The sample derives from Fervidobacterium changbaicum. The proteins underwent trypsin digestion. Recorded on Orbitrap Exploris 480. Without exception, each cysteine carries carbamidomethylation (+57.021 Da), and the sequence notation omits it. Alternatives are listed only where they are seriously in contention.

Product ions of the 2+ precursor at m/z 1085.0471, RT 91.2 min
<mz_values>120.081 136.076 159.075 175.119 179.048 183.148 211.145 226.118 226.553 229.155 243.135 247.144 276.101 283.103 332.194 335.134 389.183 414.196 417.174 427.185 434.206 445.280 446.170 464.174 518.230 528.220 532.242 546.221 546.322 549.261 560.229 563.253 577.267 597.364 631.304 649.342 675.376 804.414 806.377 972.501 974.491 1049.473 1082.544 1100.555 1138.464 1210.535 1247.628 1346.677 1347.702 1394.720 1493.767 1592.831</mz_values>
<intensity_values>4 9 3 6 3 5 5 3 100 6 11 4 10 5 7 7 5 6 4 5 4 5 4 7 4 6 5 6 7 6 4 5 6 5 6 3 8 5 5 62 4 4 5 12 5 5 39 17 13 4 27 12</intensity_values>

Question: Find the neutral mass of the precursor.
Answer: A neutral mass of 2168.080 Da follows from (m/z − 1.00728) × 2.

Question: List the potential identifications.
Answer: IEGNYVFVFQPAEETIGGAK (99%)

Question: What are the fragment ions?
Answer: 972.50 -> y10; 1247.63 -> y12; 1493.77 -> y14; 1346.68 -> y13; 1592.83 -> y15; 1100.56 -> y11; 243.14 -> b2; 136.08 -> immonium Y; 675.38 -> y7; 332.19 -> y4; 335.13 -> int. GNY; 546.32 -> y6; 577.27 -> b5; 414.20 -> b4; 806.38 -> b7-NH3; 445.28 -> y5; 804.41 -> y8; 1082.54 -> y11-H2O; 427.19 -> int. PAEE; 120.08 -> immonium F; 434.21 -> int. GNYV; 247.14 -> int. VF; 560.23 -> b5-NH3; 226.12 -> int. QP

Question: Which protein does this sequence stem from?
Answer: Amidohydrolase (CBS1_01165, A0ABX5QUK1), residues 110 to 129.